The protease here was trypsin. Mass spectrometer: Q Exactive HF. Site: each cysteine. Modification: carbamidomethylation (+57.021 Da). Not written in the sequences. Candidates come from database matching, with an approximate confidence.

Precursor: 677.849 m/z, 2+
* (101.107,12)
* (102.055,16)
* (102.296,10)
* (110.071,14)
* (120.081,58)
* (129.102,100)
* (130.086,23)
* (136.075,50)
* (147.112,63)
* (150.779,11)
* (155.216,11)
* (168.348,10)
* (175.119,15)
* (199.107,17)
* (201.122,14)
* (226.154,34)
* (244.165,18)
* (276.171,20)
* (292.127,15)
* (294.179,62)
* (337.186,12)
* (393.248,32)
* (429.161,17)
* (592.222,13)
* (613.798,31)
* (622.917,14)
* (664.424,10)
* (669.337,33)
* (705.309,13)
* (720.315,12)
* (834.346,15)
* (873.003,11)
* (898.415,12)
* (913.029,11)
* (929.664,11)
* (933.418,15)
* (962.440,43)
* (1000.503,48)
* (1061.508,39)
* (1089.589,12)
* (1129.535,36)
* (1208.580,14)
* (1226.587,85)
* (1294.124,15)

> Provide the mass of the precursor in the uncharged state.
1353.683 Da. Working: subtract the proton mass 1.00728 from the m/z, then multiply by 2.

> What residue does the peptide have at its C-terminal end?
Lysine, K.

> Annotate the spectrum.
147.112 y1 +K, 294.179 y2 +F, 393.248 y3 +V, 1000.503 y8, 1129.535 y9 +E, 1226.587 y10 +P, 613.798 y10 2+, 226.154 b2 +KP, 720.315 b6, 962.440 b8 +LE, 1061.508 b9 +V, 1208.580 b10 +F, 129.102 y1-H2O, 130.086 y1-NH3, 276.171 y2-H2O, 337.186 b3-H2O, 101.107 a1, 669.337 prec-NH3 2+, 429.161 int PESD, 592.222 int PESDY, 705.309 int PESDYL, 102.055 Imm-E, 120.081 Imm-F, 136.075 Imm-Y

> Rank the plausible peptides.
KPESDYLEVFK
Confidence in the match: 99%
Close rivals: none close

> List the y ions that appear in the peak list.
y1, y2, y3, y8, y9 and y10.